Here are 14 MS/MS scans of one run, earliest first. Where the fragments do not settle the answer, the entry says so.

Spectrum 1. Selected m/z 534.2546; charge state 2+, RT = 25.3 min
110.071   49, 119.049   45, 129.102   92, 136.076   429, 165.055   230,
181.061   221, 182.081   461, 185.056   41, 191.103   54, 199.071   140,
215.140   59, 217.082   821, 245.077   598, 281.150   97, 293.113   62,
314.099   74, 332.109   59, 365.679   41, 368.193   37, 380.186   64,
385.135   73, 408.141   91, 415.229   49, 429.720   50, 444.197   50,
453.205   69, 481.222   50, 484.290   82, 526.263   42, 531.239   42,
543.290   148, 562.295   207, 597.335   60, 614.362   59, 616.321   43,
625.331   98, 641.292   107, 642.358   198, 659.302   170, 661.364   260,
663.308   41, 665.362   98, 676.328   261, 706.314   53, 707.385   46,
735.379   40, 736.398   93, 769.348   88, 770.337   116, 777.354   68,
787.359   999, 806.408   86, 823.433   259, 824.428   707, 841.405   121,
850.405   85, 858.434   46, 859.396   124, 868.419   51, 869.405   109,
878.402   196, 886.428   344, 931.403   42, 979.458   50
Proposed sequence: DESAKQQVY
Confidence: 99%
Mods: none; Precursor error: +1.4 ppm
Interpreted peaks: 182.08 is y1, 281.15 is y2, 665.36 is y5, 736.40 is y6, 823.43 is y7, 245.08 is b2, 332.11 is b3, 531.24 is b5, 659.30 is b6, 787.36 is b7, 886.43 is b8, 806.41 is y7-NH3, 314.10 is b3-H2O, 385.14 is b4-H2O, 641.29 is b6-H2O, 769.35 is b7-H2O, 770.34 is b7-NH3, 868.42 is b8-H2O, 869.41 is b8-NH3, 217.08 is a2, 858.43 is a8, 415.23 is int. SAKQ, 484.29 is int. KQQV, 136.08 is Imm-Y

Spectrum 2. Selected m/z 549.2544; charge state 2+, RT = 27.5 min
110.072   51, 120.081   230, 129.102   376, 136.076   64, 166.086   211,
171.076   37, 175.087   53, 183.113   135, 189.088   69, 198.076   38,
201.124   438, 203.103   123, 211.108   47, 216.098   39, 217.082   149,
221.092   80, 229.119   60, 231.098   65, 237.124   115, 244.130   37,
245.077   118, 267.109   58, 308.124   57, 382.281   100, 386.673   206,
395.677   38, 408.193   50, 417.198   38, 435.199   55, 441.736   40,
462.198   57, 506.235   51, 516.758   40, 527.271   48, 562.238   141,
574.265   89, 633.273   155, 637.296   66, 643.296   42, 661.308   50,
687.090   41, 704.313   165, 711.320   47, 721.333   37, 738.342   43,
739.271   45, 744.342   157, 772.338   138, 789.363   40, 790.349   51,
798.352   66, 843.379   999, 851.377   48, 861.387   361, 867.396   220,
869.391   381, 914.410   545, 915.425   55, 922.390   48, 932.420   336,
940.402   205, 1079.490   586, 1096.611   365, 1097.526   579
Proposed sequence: EVASHHEAAF
Confidence: 99%
Mods: none; Precursor error: +0.4 ppm
Interpreted peaks: 166.09 is y1, 237.12 is y2, 574.27 is y5, 711.32 is y6, 798.35 is y7, 869.39 is y8, 435.20 is y8++, 229.12 is b2, 661.31 is b6, 790.35 is b7, 395.68 is b7++, 861.39 is b8, 932.42 is b9, 851.38 is y8-H2O, 211.11 is b2-H2O, 506.24 is b5-H2O, 643.30 is b6-H2O, 772.34 is b7-H2O, 386.67 is b7-H2O++, 843.38 is b8-H2O, 914.41 is b9-H2O, 201.12 is a2, 267.11 is int. HE, 110.07 is Imm-H, 120.08 is Imm-F

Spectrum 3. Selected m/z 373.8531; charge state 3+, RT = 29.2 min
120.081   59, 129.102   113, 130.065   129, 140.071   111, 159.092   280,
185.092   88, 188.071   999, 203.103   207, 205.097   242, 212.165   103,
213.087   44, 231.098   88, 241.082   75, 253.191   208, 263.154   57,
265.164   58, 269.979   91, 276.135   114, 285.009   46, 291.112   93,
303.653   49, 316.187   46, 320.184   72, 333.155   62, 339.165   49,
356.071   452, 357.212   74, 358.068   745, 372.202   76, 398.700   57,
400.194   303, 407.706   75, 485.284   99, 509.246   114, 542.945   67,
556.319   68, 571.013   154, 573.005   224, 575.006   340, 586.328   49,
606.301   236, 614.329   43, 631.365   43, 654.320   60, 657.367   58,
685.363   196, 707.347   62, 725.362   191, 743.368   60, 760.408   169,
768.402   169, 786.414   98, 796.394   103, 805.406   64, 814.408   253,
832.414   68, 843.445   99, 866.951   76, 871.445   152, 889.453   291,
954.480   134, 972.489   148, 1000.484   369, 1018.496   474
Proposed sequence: TEEERKAAW
Confidence: 99%
Mods: none; Precursor error: +1.6 ppm
Interpreted peaks: 205.10 is y1, 276.14 is y2, 631.37 is y5, 316.19 is y5++, 760.41 is y6, 889.45 is y7, 1018.50 is y8, 231.10 is b2, 871.45 is y7-H2O, 1000.48 is y8-H2O, 213.09 is b2-H2O, 203.10 is a2, 485.28 is int. ERKA, 159.09 is Imm-W

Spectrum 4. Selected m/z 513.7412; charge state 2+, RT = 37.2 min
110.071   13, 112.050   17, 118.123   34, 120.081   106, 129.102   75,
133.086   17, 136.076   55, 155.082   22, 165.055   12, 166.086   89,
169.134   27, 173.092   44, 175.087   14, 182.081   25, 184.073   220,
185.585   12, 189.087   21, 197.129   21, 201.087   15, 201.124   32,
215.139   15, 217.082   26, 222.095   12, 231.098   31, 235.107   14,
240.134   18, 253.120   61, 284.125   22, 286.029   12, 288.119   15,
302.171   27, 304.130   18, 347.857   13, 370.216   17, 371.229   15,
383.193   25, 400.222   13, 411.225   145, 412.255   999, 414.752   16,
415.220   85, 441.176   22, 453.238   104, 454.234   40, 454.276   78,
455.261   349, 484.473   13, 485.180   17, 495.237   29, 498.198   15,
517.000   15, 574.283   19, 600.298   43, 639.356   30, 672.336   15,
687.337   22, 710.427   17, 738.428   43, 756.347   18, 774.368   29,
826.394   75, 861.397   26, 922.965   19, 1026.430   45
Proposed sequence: AEKDGVSSSF
Confidence: 90%
Not ruled out: KSDAPTSSSF (10%)
Different peptides fit this precursor.
Mods: none; Precursor error: +1.3 ppm
Interpreted peaks for the leading candidate: 166.09 is y1, 253.12 is y2, 826.39 is y8, 201.09 is b2, 600.30 is b6, 687.34 is b7, 774.37 is b8, 861.40 is b9, 235.11 is y2-H2O, 756.35 is b8-H2O, 173.09 is a2, 120.08 is Imm-F

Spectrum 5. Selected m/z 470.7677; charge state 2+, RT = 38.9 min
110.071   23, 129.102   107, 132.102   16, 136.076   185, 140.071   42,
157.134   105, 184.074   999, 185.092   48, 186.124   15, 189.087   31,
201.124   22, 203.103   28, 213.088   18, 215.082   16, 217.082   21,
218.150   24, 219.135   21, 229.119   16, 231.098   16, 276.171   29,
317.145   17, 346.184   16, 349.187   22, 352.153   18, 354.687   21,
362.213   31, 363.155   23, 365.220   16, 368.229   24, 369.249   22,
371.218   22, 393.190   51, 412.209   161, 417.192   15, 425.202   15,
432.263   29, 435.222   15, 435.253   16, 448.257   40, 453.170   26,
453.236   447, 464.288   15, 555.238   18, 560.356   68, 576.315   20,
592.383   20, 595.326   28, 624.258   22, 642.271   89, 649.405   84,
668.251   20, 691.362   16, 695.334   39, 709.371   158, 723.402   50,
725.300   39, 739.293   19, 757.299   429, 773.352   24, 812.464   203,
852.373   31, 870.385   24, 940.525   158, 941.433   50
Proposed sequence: GAYGKVFKA
Confidence: 90%
Mods: none; Precursor error: +3.2 ppm
Interpreted peaks: 218.15 is y2, 365.22 is y3, 464.29 is y4, 592.38 is y5, 649.41 is y6, 812.46 is y7, 576.32 is b6, 201.12 is y2-NH3, 940.53 is parent, 136.08 is Imm-Y

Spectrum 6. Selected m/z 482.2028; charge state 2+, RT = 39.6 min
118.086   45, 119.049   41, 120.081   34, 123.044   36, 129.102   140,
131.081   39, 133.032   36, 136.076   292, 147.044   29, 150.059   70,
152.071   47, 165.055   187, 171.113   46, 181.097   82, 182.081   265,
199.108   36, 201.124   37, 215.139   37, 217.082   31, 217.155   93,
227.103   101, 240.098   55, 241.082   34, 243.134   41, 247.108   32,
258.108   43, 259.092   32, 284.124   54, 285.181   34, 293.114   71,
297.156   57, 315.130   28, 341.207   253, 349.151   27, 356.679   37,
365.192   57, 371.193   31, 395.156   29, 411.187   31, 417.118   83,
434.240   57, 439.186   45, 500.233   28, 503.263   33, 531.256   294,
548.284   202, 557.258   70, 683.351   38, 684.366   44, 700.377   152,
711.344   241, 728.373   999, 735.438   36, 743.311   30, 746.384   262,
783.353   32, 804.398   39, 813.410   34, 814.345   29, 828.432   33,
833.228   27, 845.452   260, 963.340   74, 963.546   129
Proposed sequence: HENFSQAM
Confidence: 80%
Interpreted peaks: 150.06 is y1, 349.15 is y3, 743.31 is b6, 814.35 is b7, 120.08 is Imm-F

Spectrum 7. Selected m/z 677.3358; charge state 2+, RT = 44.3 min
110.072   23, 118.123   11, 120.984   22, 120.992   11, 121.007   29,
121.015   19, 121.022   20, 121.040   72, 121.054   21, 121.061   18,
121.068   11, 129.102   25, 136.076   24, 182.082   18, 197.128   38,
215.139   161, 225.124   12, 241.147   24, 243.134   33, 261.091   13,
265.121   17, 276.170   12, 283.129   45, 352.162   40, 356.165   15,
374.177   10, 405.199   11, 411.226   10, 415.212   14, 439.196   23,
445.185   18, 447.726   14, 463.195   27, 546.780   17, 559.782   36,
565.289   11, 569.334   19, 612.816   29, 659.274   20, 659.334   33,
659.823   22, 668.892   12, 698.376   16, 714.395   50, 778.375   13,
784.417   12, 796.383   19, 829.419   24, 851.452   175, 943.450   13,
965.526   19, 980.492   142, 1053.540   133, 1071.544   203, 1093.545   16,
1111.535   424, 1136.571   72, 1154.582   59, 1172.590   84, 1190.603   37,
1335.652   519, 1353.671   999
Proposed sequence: EIMEHRFKTY
Confidence: 99%
Mods: none; Precursor error: +1.7 ppm
Interpreted peaks: 182.08 is y1, 283.13 is y2, 411.23 is y3, 714.40 is y5, 851.45 is y6, 980.49 is y7, 1111.54 is y8, 612.82 is y9++, 243.13 is b2, 374.18 is b3, 796.38 is b6, 943.45 is b7, 1071.54 is b8, 1172.59 is b9, 265.12 is y2-H2O, 1093.55 is y8-H2O, 225.12 is b2-H2O, 356.17 is b3-H2O, 778.38 is b6-H2O, 1053.54 is b8-H2O, 1154.58 is b9-H2O, 215.14 is a2, 1353.67 is parent, 261.09 is int. ME, 276.17 is int. FK, 569.33 is int. HRFK, 110.07 is Imm-H, 136.08 is Imm-Y

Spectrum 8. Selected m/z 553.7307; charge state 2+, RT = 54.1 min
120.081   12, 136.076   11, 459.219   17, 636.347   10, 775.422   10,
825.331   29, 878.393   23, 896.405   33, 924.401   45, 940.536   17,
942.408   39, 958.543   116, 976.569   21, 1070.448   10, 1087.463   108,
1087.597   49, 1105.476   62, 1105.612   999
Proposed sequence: ESANYAEHW
Confidence: 60%
Interpreted peaks: 136.08 is Imm-Y

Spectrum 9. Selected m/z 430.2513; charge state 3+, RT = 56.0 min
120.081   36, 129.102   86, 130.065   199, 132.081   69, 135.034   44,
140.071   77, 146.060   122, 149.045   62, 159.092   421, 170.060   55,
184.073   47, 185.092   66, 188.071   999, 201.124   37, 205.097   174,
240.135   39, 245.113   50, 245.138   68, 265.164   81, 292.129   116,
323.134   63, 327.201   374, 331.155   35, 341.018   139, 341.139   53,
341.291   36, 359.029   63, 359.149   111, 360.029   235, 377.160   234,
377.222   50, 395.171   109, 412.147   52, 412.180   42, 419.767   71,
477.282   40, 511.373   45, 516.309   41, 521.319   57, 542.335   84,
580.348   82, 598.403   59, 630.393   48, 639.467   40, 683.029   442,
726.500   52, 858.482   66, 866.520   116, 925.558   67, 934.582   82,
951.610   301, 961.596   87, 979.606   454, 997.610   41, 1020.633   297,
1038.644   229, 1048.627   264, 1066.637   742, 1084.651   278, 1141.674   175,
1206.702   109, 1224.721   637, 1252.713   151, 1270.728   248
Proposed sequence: ETQKKRLLSW
Confidence: 90%
Mods: none; Precursor error: +1.7 ppm
Interpreted peaks: 205.10 is y1, 292.13 is y2, 580.35 is y9++, 359.15 is b3, 997.61 is b8, 1084.65 is b9, 521.32 is y8-NH3++, 1141.67 is y9-H2O, 377.22 is b6-H2O++, 866.52 is b7-H2O, 979.61 is b8-H2O, 1066.64 is b9-H2O, 331.16 is a3, 511.37 is int. KRLL, 159.09 is Imm-W

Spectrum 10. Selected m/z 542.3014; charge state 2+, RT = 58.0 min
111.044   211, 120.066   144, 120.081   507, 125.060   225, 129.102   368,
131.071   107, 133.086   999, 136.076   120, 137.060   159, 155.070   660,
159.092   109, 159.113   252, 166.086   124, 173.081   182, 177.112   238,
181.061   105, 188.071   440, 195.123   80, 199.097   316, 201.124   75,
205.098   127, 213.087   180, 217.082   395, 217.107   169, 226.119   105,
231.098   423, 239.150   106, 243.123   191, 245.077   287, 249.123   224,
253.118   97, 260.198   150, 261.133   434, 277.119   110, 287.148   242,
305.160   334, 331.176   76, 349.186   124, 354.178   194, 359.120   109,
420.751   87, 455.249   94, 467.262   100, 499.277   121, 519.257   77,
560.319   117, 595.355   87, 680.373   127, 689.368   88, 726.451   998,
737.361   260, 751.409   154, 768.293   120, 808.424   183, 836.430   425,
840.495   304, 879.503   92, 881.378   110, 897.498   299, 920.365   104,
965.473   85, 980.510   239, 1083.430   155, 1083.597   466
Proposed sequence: SVTAHLAAKW
Confidence: 90%
Mods: none; Precursor error: +0.9 ppm
Interpreted peaks: 205.10 is y1, 897.50 is y8, 680.37 is b7, 751.41 is b8, 879.50 is b9, 159.11 is a2, 1083.60 is parent, 159.09 is Imm-W

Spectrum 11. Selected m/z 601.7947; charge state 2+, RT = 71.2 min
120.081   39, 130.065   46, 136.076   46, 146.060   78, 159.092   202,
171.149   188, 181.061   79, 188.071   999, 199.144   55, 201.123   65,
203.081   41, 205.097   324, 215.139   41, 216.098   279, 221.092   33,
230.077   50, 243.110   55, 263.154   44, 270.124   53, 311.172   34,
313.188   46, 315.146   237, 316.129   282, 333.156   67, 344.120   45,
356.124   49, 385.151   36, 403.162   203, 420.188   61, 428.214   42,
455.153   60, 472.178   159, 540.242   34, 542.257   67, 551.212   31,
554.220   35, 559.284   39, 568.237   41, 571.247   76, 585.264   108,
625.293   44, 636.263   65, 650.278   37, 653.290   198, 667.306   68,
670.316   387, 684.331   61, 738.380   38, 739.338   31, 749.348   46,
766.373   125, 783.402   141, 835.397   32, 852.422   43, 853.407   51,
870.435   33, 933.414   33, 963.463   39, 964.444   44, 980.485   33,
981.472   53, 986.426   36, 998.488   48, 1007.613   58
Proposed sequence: VVNDNQISQW
Confidence: 99%
Mods: none; Precursor error: +1.7 ppm
Interpreted peaks: 205.10 is y1, 333.16 is y2, 420.19 is y3, 199.14 is b2, 313.19 is b3, 428.21 is b4, 542.26 is b5, 670.32 is b6, 783.40 is b7, 870.44 is b8, 998.49 is b9, 315.15 is y2-H2O, 316.13 is y2-NH3, 403.16 is y3-NH3, 986.43 is y8-H2O, 653.29 is b6-NH3, 766.37 is b7-NH3, 852.42 is b8-H2O, 853.41 is b8-NH3, 980.49 is b9-H2O, 981.47 is b9-NH3, 171.15 is a2, 201.12 is int. IS, 216.10 is int. SQ, 230.08 is int. ND, 243.11 is int. NQ, 344.12 is int. NDN, 472.18 is int. NDNQ, 159.09 is Imm-W

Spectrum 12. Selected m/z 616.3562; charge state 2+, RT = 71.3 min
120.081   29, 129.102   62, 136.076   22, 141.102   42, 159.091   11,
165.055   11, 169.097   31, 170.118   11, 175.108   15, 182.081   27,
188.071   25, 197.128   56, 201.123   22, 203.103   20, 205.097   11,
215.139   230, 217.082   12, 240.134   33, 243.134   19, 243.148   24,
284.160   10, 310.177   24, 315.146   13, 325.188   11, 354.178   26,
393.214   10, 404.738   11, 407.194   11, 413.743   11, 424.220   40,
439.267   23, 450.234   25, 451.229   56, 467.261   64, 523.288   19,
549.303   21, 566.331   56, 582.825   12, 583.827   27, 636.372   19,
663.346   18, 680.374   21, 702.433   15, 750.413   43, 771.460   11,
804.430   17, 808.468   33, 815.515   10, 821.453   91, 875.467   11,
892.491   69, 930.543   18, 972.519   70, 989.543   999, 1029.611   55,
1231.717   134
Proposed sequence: TTVDIKLKQW
Confidence: 90%
Mods: none; Precursor error: +0.5 ppm
Interpreted peaks: 205.10 is y1, 702.43 is y5, 815.52 is y6, 930.54 is y7, 1029.61 is y8, 203.10 is b2, 771.46 is b7, 315.15 is y2-H2O, 284.16 is b3-H2O, 175.11 is a2, 159.09 is Imm-W
Likely co-fragmented peptide: EIPAANLVNKY, 2+, precursor 616.34. Ions: 182.08 is y1, 243.13 is b2, 310.18 is y2, 424.22 is y3, 523.29 is y4, 636.37 is y5, 750.41 is y6, 821.45 is y7, 892.49 is y8, 989.54 is y9

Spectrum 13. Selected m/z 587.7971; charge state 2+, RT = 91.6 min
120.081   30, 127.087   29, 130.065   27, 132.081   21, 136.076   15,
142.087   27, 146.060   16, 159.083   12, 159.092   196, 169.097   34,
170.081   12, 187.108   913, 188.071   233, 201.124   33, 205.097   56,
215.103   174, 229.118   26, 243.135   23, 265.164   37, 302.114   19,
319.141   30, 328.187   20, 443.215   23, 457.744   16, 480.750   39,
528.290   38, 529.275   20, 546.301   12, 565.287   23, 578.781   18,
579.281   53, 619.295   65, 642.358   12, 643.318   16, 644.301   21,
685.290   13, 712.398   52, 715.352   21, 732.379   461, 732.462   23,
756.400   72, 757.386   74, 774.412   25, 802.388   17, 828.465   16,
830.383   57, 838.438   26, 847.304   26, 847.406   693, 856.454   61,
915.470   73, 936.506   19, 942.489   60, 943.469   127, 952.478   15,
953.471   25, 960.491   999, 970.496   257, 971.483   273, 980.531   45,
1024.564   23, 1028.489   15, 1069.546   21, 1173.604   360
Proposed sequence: DVLDLRGSNW
Confidence: 99%
Mods: none; Precursor error: +1.5 ppm
Interpreted peaks: 205.10 is y1, 319.14 is y2, 619.30 is y5, 732.38 is y6, 847.41 is y7, 960.49 is y8, 480.75 is y8++, 215.10 is b2, 328.19 is b3, 443.22 is b4, 712.40 is b6, 856.45 is b8, 970.50 is b9, 302.11 is y2-NH3, 715.35 is y6-NH3, 830.38 is y7-NH3, 943.47 is y8-NH3, 838.44 is b8-H2O, 952.48 is b9-H2O, 953.47 is b9-NH3, 187.11 is a2, 579.28 is parent-NH3++, 201.12 is int. LD-CO, 229.12 is int. LD, 159.09 is Imm-W

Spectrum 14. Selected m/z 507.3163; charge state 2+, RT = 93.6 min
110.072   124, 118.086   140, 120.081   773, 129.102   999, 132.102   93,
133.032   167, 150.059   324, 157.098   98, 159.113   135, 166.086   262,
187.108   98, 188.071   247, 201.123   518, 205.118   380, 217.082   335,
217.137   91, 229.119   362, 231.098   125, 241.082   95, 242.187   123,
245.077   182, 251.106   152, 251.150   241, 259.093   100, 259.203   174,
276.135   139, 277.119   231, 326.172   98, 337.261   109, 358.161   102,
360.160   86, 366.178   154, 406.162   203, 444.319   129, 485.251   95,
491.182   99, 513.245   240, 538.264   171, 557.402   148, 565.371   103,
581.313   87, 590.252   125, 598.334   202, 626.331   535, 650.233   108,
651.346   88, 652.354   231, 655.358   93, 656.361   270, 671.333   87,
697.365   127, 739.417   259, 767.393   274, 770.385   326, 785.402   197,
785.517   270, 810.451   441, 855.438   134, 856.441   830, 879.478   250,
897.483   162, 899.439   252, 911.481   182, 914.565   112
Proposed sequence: VEEVLKIAL
Confidence: 90%
Mods: none; Precursor error: +1.2 ppm
Interpreted peaks: 132.10 is y1, 444.32 is y4, 557.40 is y5, 785.52 is y7, 914.57 is y8, 229.12 is b2, 358.16 is b3, 201.12 is a2

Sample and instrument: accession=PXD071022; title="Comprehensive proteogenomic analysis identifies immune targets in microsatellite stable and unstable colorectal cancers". The sample comes from Homo sapiens. Conditions of this sample: material: primary tumor tissue (large intestine); clinical group: colorectal adenocarcinoma; extract: HLA class I peptides (W6/32 immunoprecipitation). Protease digestion: not performed. Instrument = Orbitrap Ascend.